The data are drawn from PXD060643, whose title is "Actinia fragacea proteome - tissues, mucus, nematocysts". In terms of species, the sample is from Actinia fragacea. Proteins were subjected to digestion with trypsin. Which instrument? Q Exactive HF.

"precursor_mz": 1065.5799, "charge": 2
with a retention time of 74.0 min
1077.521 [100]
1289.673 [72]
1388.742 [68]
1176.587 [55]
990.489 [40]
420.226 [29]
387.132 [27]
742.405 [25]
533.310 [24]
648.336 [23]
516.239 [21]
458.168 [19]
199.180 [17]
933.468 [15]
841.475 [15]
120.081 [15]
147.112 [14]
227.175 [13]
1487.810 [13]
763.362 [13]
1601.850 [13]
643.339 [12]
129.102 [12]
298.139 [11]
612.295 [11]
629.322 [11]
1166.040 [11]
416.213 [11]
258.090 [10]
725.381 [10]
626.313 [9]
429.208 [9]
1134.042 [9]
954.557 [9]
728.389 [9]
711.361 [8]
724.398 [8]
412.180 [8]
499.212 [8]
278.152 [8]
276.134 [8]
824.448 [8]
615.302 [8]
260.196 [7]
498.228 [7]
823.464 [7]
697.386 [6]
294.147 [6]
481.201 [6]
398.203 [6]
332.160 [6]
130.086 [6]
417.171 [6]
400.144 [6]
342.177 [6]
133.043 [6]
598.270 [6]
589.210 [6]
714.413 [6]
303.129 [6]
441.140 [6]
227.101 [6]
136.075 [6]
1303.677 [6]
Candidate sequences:
  ILSSGANVVLVSGGIDDLC(cam)LK, probability 99%
Calculated monoisotopic mass: 2129.1402 Da; Mass error: +2.4 ppm; Backbone bonds with an ion: 15 of 20; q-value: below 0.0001; Protein: T-complex protein 1 subunit alpha (LOC116288248, A0A6P8H3E5); Location: 284-304; Observed mass: 2129.145 Da
Assigned peaks: {"129.102": "y1-H2O", "130.086": "y1-NH3", "133.043": "Imm-C(cam)", "147.112": "y1", "199.180": "a2", "227.175": "b2", "260.196": "y2", "303.129": "internal SSGA", "342.177": "internal GANV", "420.226": "y3", "533.310": "y4", "626.313": "b7-NH3", "643.339": "b7", "648.336": "y5", "714.413": "a8", "724.398": "b8-H2O", "725.381": "b8-NH3", "742.405": "b8", "763.362": "y6", "823.464": "b9-H2O", "824.448": "b9-NH3", "841.475": "b9", "933.468": "y8", "954.557": "b10", "990.489": "y9", "1077.521": "y10", "1176.587": "y11", "1289.673": "y12", "1388.742": "y13", "1487.810": "y14", "1601.850": "y15"}